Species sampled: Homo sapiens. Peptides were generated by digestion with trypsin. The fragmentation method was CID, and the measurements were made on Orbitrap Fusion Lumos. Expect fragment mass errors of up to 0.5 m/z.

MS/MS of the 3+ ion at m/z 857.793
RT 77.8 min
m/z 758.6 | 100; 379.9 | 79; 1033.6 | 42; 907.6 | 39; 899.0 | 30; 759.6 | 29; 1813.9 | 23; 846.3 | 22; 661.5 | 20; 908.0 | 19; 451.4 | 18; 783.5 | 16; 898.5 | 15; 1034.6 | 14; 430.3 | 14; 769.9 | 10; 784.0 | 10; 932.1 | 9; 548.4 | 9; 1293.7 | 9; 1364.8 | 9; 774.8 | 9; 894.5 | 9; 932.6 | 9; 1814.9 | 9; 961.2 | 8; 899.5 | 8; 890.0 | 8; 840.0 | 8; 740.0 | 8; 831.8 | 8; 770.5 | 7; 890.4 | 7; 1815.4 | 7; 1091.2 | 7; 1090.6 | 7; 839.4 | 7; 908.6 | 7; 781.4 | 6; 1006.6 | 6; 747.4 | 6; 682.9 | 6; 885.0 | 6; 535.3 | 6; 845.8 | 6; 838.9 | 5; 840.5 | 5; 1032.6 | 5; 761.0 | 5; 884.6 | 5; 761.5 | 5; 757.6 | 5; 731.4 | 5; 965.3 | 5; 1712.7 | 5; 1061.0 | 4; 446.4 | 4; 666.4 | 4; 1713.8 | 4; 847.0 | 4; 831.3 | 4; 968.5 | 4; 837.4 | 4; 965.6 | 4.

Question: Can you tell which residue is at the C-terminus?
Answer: K = lysine.

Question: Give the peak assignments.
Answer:
451.4	y1
661.5	y3
758.6	y4
379.9	y4++
430.3	y5++
1006.6	y6
769.9	y11++
932.6	b6
1033.6	b7
1293.7	b9
1364.8	b10
682.9	b10++
740.0	b11++
783.5	b12++
1712.7	b13
1813.9	b14
907.6	b14++
1061.0	b17++
761.0	y11-H2O++
898.5	b14-H2O++
759.6	y4 isotope
1034.6	b7 isotope
1713.8	b13 isotope
1814.9	b14 isotope

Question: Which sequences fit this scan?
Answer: (tmtpro)-GNIDNNTPYANSFTPPIK(tmtpro)
Certainty: secure, 99%

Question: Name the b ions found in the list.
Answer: b6, b7, b9, b10, b11, b12, b13, b14 and b17.

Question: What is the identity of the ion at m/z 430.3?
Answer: m/z 430.3 = y5++; the last 5 residues (TPPIK), charge 2+.